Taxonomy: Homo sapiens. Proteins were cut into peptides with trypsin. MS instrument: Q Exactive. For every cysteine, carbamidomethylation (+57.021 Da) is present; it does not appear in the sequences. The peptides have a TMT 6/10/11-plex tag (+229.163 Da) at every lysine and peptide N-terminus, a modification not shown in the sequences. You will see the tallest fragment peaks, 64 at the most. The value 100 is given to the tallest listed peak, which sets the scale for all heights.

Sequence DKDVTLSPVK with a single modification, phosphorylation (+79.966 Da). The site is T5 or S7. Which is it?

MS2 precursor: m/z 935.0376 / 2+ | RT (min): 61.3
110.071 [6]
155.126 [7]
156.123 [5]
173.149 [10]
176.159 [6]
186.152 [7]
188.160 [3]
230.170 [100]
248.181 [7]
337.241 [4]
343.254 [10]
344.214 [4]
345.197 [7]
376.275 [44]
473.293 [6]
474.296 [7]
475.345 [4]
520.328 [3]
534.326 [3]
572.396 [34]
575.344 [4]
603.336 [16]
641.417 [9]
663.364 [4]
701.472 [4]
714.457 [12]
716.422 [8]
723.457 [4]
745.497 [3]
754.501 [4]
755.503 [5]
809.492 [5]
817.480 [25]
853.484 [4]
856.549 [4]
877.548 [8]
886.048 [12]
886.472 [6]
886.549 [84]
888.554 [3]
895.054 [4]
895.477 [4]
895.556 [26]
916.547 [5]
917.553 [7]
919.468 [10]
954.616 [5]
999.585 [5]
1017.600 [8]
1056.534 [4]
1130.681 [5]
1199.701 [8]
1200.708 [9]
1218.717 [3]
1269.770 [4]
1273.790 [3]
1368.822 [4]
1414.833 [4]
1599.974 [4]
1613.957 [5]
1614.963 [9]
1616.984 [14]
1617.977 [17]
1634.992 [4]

The ions b5 at 1017.600 and b6 at 1130.681 fit S7 and not T5. With the modification at S7, the peptide reads DKDVTLS[+79.9663]PVK.

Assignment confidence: 0.99
Interpreted peaks: 230.17 whole tag, 345.20 b1, 376.28 y1, 475.35 y2, 572.40 y3, 641.42 y4-H3PO4, 754.50 y5-H3PO4, 817.48 b3, 886.05 precursor-H3PO4^2+, 888.55 a4, 916.55 b4, 954.62 y7-H3PO4, 999.59 b5-H2O, 1017.60 b5, 1130.68 b6, 1199.70 b7-H3PO4, 1200.71 b7-H3PO4 isotope